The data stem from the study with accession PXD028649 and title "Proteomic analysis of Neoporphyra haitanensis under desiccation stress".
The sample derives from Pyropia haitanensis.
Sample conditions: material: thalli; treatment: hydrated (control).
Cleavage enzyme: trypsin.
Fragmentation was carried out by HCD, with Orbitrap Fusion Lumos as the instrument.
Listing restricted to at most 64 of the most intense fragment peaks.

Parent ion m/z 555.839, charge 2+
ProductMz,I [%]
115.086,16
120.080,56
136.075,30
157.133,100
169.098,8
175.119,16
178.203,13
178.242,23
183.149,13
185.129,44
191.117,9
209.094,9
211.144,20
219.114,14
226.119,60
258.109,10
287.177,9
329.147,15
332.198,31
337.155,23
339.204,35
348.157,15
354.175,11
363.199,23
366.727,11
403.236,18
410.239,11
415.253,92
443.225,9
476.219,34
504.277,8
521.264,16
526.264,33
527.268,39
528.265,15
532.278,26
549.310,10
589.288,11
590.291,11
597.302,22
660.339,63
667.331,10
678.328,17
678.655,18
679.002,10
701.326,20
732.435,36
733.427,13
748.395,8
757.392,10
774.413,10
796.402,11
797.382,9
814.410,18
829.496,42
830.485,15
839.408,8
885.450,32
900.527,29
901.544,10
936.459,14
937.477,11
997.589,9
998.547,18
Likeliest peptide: LPAPPLLAYR, 0.95
Formula: C54H87N13O12
Intensity explained: 21%
Backbone bonds with an ion: 5 of 9
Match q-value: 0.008
From protein: Uncharacterized protein (I4F81_008000, A0ACC3C5T9)
Precursor neutral mass: 1109.663 Da
Fragment annotation:
| m/z | ion |
|---|---|
| 136.08 | imm(Y) |
| 175.12 | y1+ |
| 183.15 | a2+ |
| 211.14 | b2+ |
| 366.73 | y6++ |
| 415.25 | y7++ |
| 732.44 | y6+ |
| 829.50 | y7+ |
| 900.53 | y8+ |
| 997.59 | y9+ |